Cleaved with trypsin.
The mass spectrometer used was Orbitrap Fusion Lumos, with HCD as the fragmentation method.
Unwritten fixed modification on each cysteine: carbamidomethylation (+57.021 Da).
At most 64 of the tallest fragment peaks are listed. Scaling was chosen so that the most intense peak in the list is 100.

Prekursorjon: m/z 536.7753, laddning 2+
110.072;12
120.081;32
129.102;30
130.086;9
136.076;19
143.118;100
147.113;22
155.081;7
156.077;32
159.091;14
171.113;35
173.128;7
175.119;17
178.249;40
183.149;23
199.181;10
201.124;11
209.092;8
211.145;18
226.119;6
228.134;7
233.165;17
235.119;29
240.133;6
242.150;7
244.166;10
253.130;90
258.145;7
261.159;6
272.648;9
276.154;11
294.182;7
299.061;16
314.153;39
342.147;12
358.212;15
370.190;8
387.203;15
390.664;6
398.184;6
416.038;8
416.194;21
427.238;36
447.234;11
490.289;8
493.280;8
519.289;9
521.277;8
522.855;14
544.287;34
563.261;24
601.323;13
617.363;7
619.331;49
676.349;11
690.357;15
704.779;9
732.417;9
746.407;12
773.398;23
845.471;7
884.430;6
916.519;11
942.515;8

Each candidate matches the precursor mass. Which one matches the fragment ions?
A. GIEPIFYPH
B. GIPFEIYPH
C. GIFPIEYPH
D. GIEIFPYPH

Choice A (GIEPIFYPH). Matching b and y ions: 8 for A, 5 for B, 4 for C and 6 for D.

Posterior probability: 0.99
Matched peaks:
156.08  y1
253.13  y2
416.19  y3
563.26  y4
676.35  y5
773.40  y6
387.20  y6(2+)
171.11  b2
235.12  y2-H2O
398.18  y3-H2O
884.43  y7-H2O
143.12  a2
358.21  int(PIF)
521.28  int(PIFY)
110.07  imm(H)
120.08  imm(F)
136.08  imm(Y)